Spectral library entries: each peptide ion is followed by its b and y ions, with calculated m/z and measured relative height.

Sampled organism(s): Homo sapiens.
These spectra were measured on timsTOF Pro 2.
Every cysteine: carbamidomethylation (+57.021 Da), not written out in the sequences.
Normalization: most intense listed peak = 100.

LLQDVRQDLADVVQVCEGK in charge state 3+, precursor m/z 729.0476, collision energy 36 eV
227.175 51 b2
333.177 42 y3
360.671 50 y6++
410.205 65 y7++
470.261 35 b4
484.762 67 b8++
493.208 61 y4
541.304 89 b9++
569.329 49 b5
576.822 41 b10++
592.276 88 y5
609.313 28 y11++
634.336 67 b11++
683.870 61 b12++
720.334 85 y6
725.430 17 b6
730.856 47 y13++
808.907 32 y14++
819.403 100 y7
846.968 20 b15++
853.489 30 b7
858.441 45 y15++
915.954 75 y16++
918.471 31 y8
968.516 22 b8
979.984 66 y17++
1033.498 41 y9
1036.526 48 y18++
1081.600 23 b9
1104.535 22 y10
1152.637 25 b10
1217.620 13 y11
1267.664 25 b11
1366.733 23 b12

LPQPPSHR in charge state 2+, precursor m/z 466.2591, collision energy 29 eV
399.210 74 y3
496.263 31 y4
593.315 100 y5
721.374 37 y6
757.399 77 b7
818.427 48 y7

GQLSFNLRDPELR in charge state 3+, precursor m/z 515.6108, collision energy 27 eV
288.203 54 y2
299.171 70 b3
417.246 29 y3
506.780 69 y8++
514.298 37 y4
580.315 73 y9++
623.831 64 y10++
629.315 85 b11++
629.325 42 y5
680.373 100 y11++

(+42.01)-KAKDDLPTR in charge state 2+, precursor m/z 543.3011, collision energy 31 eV
276.167 89 y2
370.245 55 b3
485.272 32 b4
486.303 46 y4
600.299 76 b5
601.330 59 y5
716.357 68 y6
810.436 75 b7
844.452 70 y7
911.483 51 b8
915.489 100 y8

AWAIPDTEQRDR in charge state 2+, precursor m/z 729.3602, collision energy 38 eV
258.124 78 b2
290.146 88 y2
329.161 57 b3
442.245 75 b4
654.325 59 b6
804.396 23 y6
1016.476 100 y8
1200.597 70 y10
1283.601 64 b11

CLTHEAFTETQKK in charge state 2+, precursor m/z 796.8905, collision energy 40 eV
375.170 100 b3
504.314 83 y4
512.229 24 b4
633.357 20 y5
641.271 64 b5
712.308 50 b6
734.404 37 y6
859.377 44 b7
881.473 51 y7
952.510 46 y8
960.424 33 b8
1081.552 44 y9
1089.467 31 b9
1319.659 58 y11

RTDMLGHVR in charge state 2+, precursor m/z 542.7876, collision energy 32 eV
373.183 66 b3
411.246 100 y3
581.352 44 y5
674.329 61 b6
712.392 14 y6
827.419 87 y7
928.467 72 y8

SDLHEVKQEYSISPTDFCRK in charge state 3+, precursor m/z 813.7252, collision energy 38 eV
413.697 63 y6++
453.209 38 b4
462.224 52 y7++
505.740 67 y8++
582.252 37 b5
605.798 65 y10++
610.313 25 y4
615.293 57 b10++
658.810 57 b11++
681.320 100 b6
725.340 79 y5
758.868 55 b13++
826.388 57 y6
857.918 51 b15++
879.928 38 y14++
923.440 55 y7
937.474 12 b8
1010.472 34 y8
1210.589 29 y10
1229.580 30 b10
1316.612 52 b11
1429.696 15 b12
1516.728 12 b13

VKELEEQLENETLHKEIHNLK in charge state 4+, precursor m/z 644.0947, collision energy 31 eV
300.174 63 b5++
357.213 31 b3
374.240 34 y3
441.264 40 y7++
470.297 36 b4
485.266 35 b8++
509.793 59 y8++
511.299 64 y4
549.787 32 b9++
599.340 52 b5
616.859 33 y10++
624.383 26 y5
681.380 39 y11++
721.854 43 b12++
728.383 10 b6
738.402 57 y12++
753.425 22 y6
802.923 75 y13++
856.441 100 b7
859.465 45 y14++
881.520 25 y7
923.495 35 y15++
969.525 31 b8
988.016 29 y16++
1018.579 18 y8
1098.568 16 b9

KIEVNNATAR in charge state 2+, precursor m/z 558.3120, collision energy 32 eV
418.241 35 y4
470.297 24 b4
532.284 38 y5
584.340 24 b5
646.327 100 y6
745.395 39 y7
769.420 40 b7
874.438 77 y8
941.505 18 b9
987.522 30 y9

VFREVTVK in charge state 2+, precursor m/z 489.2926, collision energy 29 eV
347.229 9 y3
403.245 42 b3
446.297 46 y4
532.288 47 b4
575.340 47 y5
631.356 50 b5
731.441 29 y6
732.404 100 b6
831.472 77 b7
878.509 86 y7

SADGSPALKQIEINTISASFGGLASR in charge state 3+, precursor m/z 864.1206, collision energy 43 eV
418.157 66 b5
503.294 72 y5
560.315 71 y6
599.309 59 b12++
655.851 100 b13++
699.331 50 b8
707.383 38 y7
763.396 24 b15++
794.416 97 y8
863.455 65 b17++
865.453 52 y9
952.485 79 y10
955.484 52 b10
1003.057 79 y19++
1065.569 15 y11
1068.568 29 b11
1087.102 64 y21++
1159.129 58 y23++
1166.616 22 y12
1197.611 29 b12
1216.643 6 y24++
1280.659 38 y13
1310.695 34 b13
1393.743 54 y14
1424.738 59 b14
1525.786 56 b15